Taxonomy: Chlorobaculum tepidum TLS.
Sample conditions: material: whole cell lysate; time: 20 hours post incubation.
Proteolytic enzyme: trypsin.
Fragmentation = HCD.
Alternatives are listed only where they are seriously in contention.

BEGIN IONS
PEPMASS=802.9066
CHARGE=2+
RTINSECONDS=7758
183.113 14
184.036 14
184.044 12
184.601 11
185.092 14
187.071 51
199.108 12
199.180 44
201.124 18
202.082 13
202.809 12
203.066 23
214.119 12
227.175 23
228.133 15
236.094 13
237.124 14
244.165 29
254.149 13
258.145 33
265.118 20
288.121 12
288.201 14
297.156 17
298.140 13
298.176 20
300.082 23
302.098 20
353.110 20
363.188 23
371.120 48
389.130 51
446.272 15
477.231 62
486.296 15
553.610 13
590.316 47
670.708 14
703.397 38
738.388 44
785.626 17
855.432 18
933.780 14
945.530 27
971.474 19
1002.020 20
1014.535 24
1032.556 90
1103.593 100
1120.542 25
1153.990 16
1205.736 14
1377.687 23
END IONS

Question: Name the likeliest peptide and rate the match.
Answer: ADDSIASELLLNSEK (0.99)

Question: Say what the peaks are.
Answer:
  183.113 int(SI-H2O)
  187.071 b2
  199.180 int(LL-CO)
  201.124 int(SI)
  202.082 int(NS)
  203.066 int(DS)
  227.175 int(LL)
  228.133 int(LN)
  258.145 y2-H2O
  288.121 int(ASE)
  302.098 b3
  363.188 y3
  371.120 b4-H2O
  389.130 b4
  477.231 y4
  590.316 y5
  703.397 y6
  945.530 y8
  1032.556 y9
  1103.593 y10

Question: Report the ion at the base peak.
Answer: The identity of the m/z 1103.593 peak is y10: the last 10 residues (ASELLLNSEK), charge 1+.

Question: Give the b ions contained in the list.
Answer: b2, b3 and b4.